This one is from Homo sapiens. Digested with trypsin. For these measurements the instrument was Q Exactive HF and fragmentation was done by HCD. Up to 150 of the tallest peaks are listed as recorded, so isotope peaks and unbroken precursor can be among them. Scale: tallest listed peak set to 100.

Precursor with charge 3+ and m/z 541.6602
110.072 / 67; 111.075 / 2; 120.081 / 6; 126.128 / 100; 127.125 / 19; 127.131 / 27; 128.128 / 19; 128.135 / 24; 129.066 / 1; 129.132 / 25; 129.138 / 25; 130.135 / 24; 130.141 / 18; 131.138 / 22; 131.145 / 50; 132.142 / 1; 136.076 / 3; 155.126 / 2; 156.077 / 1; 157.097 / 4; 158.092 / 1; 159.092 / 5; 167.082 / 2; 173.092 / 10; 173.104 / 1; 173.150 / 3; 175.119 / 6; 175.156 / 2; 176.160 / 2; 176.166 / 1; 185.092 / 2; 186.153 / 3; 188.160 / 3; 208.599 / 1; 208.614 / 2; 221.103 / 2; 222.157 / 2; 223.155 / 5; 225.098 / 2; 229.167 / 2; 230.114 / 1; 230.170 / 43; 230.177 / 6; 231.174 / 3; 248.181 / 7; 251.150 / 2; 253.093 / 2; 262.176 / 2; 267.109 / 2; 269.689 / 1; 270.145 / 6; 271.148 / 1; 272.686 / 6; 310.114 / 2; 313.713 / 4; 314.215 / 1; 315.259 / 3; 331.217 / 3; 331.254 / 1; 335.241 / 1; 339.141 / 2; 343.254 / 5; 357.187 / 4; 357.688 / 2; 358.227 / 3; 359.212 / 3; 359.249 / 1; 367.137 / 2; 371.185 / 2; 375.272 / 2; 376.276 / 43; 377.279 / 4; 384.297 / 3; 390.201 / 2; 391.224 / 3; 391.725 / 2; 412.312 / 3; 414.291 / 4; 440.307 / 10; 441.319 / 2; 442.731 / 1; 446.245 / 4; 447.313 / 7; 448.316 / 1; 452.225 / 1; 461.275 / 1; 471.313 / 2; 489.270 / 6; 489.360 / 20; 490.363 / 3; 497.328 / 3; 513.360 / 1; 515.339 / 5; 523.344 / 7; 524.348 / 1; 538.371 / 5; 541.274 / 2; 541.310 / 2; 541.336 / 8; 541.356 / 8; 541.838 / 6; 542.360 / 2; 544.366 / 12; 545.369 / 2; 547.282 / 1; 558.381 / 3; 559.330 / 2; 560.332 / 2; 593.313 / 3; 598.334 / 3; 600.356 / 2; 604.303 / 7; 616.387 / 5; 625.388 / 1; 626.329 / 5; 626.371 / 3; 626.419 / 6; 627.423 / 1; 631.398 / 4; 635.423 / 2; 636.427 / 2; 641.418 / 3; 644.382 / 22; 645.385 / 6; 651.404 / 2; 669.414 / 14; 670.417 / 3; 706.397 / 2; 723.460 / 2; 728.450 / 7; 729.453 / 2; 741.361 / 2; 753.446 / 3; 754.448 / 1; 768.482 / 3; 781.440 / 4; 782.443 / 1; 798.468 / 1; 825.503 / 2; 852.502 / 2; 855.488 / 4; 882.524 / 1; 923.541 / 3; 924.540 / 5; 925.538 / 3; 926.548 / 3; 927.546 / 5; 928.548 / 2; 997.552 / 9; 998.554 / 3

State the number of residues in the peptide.
Its length is 11 residues.

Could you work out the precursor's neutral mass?
Applying (m/z − 1.00728) × 3 yields 1621.959 Da.

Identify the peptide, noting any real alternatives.
* (+229.16)-PLTQVGGDHIK(+229.16), probability 99%

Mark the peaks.
126.128 reporter | 110.072 immonium H | 131.145 reporter | 376.276 y1 | 230.170 whole tag | 127.131 reporter | 129.132 reporter | 129.138 reporter | 130.135 reporter | 128.135 reporter | 131.138 reporter | 489.360 y2 | 127.125 reporter | 128.128 reporter | 130.141 reporter | 669.414 b4 | 440.307 b2 | 997.552 b8 | 523.344 b3-H2O | 626.419 y3 | 313.713 y3²⁺ | 377.279 y1 isotope | 781.440 y5-NH3 | 855.488 y6 | 641.418 a4 | 231.174 whole tag isotope | 998.554 b8 isotope | 412.312 a2 | 768.482 b5 | 391.224 y5-NH3²⁺ | 670.417 b4 isotope | 490.363 y2 isotope | 111.075 immonium H isotope | 651.404 b4-H2O | 825.503 b6 | 391.725 y5-NH3²⁺ isotope | 367.137 int. GGDH | 310.114 int. GDH | 359.249 y1-NH3 | 524.348 b3-H2O isotope | 513.360 a3 | 782.443 y5-NH3 isotope | 314.215 y3²⁺ isotope | 132.142 reporter isotope | 627.423 y3 isotope | 798.468 y5 | 882.524 b7

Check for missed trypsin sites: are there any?
No missed cleavages.

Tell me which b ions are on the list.
b2, b4, b5, b6, b7 and b8.